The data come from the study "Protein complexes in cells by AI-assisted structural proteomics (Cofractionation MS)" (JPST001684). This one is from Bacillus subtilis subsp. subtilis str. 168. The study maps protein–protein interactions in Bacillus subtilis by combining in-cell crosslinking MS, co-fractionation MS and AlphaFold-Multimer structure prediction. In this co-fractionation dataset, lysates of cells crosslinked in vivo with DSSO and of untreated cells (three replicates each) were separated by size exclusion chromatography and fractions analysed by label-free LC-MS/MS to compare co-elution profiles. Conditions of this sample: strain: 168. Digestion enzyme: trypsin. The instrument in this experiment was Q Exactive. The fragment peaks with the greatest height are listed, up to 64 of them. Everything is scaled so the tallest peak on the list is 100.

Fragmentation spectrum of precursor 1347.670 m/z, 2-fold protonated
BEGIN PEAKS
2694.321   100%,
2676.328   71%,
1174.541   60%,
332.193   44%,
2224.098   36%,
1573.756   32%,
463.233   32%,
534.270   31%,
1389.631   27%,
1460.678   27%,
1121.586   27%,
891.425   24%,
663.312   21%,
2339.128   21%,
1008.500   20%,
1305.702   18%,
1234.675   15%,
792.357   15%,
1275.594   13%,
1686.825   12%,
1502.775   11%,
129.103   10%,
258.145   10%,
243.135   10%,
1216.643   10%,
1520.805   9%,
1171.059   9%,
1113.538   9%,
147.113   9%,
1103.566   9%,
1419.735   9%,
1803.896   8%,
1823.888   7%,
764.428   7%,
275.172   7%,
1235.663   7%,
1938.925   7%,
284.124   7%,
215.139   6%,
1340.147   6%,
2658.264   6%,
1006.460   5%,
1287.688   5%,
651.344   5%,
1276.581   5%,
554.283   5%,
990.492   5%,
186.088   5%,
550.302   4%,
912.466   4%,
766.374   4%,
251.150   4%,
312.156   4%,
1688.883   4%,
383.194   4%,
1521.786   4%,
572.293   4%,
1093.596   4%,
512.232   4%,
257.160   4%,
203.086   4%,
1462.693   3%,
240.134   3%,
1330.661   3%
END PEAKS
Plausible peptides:
#1 ELLN[+0.9840]TLADHLLANTPADVEEAMGQK (99%)
Elemental formula: C115H188N30O42S
Calculated mass: 2693.3218 Da
Matched intensity: 83%
Backbone bonds with an ion: 21 of 24
Taxon: Bacillus subtilis
Precursor neutral mass: 2693.325 Da
Order not fixed by the main ion series: E1-L2, L6-A7, P15-A16
Peak identities:
BEGIN PEAKS
2694.321   100% parent,
2676.328   71% none,
1174.541   60% y11,
332.193   44% y3,
2224.098   36% y21,
1573.756   32% y15,
463.233   32% y4,
534.270   31% y5,
1389.631   27% y13,
1460.678   27% y14,
1121.586   27% b10,
891.425   24% y8,
663.312   21% y6,
2339.128   21% y22,
1008.500   20% b9,
1305.702   18% b12,
1234.675   15% b11,
792.357   15% y7,
1275.594   13% y12,
1686.825   12% y16,
1502.775   11% b14-H2O,
129.103   10% y1-H2O,
258.145   10% y2-NH3,
243.135   10% b2,
1216.643   10% b11-H2O,
1520.805   9% b14,
1171.059   9% none,
1113.538   9% none,
147.113   9% y1,
1103.566   9% b10-H2O,
1419.735   9% b13,
1803.896   8% b17,
1823.888   7% y17,
764.428   7% none,
275.172   7% y2,
1235.663   7% none,
1938.925   7% y18,
284.124   7% int(PAD),
215.139   6% a2,
1340.147   6% none,
2658.264   6% none,
1006.460   5% y9,
1287.688   5% b12-H2O,
651.344   5% none,
1276.581   5% none,
554.283   5% b5-H2O,
990.492   5% b9-H2O,
186.088   5% int(AN),
550.302   4% none,
912.466   4% none,
766.374   4% none,
251.150   4% int(HL),
312.156   4% none,
1688.883   4% b16,
383.194   4% int(PADV),
1521.786   4% none,
572.293   4% b5,
1093.596   4% a10,
512.232   4% int(PADVE),
257.160   4% y2-H2O,
203.086   4% int(AM),
1462.693   3% none,
240.134   3% none,
1330.661   3% none
END PEAKS